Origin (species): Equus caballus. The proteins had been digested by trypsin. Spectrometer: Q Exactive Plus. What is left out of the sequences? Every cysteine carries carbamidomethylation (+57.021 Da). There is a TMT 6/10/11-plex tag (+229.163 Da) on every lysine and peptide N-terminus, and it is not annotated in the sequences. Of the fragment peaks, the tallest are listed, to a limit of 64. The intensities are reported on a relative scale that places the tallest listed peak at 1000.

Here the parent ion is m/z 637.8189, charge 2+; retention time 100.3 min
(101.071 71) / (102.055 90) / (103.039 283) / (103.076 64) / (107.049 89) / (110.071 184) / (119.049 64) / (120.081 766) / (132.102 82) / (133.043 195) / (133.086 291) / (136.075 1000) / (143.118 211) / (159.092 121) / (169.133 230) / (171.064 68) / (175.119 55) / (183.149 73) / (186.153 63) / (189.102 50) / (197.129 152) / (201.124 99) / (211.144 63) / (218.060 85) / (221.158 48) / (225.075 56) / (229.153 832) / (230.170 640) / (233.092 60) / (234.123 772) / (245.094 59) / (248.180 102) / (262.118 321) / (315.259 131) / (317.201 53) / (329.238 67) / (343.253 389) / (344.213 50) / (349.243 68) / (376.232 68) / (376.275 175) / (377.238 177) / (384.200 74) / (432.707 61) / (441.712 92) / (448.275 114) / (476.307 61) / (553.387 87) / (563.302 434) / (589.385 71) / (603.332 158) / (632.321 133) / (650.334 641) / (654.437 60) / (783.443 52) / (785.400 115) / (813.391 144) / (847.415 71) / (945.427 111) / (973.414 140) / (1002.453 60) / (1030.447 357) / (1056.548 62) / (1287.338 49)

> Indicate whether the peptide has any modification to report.
No, none.

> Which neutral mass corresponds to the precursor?
1273.623 Da [(m/z − 1.00728) × 2].

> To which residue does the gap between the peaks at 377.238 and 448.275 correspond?
The spacing comes out at 71.037. That corresponds to alanine (A), residue mass 71.037.

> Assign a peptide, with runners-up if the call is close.
FADSYCGIL
Certainty: secure, 99%
Also possible: none found

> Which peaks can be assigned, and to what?
immonium F = 120.081 | y1 = 132.102 | immonium C(cam) = 133.043 | immonium Y = 136.075 | whole tag = 230.170 | a1 = 349.243 | b1 = 377.238 | b2 = 448.275 | b3 = 563.302 | b4-H2O = 632.321 | b4 = 650.334 | a5 = 785.400 | b5 = 813.391 | a7 = 1002.453 | b7 = 1030.447

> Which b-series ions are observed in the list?
b1, b2, b3, b4, b5 and b7.